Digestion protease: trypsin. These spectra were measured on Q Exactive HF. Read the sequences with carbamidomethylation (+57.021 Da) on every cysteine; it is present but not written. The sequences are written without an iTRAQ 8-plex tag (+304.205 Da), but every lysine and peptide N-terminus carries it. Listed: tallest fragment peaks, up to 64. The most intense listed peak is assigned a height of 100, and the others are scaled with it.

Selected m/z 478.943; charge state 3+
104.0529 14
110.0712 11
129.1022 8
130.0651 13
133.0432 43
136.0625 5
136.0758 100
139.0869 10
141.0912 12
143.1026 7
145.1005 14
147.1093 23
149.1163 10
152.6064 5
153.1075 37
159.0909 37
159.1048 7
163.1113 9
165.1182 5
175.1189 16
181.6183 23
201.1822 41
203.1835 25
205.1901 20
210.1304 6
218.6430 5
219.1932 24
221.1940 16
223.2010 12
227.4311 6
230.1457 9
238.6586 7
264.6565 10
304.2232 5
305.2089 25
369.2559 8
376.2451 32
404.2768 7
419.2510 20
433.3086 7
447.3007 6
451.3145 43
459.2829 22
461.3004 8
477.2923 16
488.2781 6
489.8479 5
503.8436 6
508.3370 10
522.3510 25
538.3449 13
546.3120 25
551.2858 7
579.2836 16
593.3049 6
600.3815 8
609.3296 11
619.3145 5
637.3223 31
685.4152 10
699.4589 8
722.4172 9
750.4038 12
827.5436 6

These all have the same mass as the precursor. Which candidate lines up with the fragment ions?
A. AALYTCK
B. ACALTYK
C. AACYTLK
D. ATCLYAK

Best fit: D
Matched b and y ions stand at 2 for A, 2 for B, 2 for C and 7 for D.

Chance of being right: 99%
Identified fragments: imm(C(cam)) at 133.0432 | imm(Y) at 136.0758 | whole tag at 305.2089 | b1 at 376.2451 | y1 at 451.3145 | b2-H2O at 459.2829 | b2 at 477.2923 | y2 at 522.3510 | a3 at 609.3296 | b3-H2O at 619.3145 | b3 at 637.3223 | y3 at 685.4152 | b4 at 750.4038